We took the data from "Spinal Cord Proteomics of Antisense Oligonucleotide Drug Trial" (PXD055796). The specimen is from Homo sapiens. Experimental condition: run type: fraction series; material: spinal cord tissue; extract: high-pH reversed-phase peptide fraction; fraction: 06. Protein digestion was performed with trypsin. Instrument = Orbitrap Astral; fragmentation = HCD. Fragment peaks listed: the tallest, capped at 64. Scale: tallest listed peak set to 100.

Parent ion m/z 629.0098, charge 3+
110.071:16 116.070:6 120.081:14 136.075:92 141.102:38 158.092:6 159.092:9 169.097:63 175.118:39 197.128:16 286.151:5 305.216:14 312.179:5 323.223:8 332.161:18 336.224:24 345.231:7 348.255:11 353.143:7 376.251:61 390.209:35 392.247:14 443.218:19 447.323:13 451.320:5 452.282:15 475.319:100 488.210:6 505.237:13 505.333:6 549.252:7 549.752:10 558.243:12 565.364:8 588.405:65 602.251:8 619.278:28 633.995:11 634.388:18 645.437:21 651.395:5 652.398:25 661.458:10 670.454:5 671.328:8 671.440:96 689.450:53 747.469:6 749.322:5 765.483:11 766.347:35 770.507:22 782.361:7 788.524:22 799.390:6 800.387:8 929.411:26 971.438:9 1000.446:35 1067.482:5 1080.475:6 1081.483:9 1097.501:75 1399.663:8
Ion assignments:
  175.12 y1 +R
  390.21 y3 +SQ
  505.24 y4 +D
  619.28 y5 +N
  766.35 y6 +F
  929.41 y7 +Y
  1000.45 y8 +A
  1097.50 y9 +P
  549.25 y9++
  376.25 b1 +[+304.2071]-A
  475.32 b2 +V
  588.41 b3 +I
  689.45 b4 +T
  788.52 b5 +V
  158.09 y1-NH3
  286.15 y2-NH3
  488.21 y4-NH3
  602.25 y5-NH3
  749.32 y6-NH3
  1080.48 y9-NH3
  671.44 b4-H2O
  770.51 b5-H2O
  348.26 a1
  447.32 a2
  661.46 a4
  141.10 int. PA-CO
  169.10 int. PA
  197.13 int. VP
  332.16 int. PAY
  120.08 Imm-F
  136.08 Imm-Y
  305.22 cleaved tag
  549.75 y9++ iso1
Peptide call: [+304.2071]-AVITVPAYFNDSQR (99%)
Calculated mass: 1884.0066 Da | Precursor mass error: +0.5 ppm | Backbone bonds with an ion: 12 of 13 | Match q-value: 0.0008 | Neutral mass: 1884.008 Da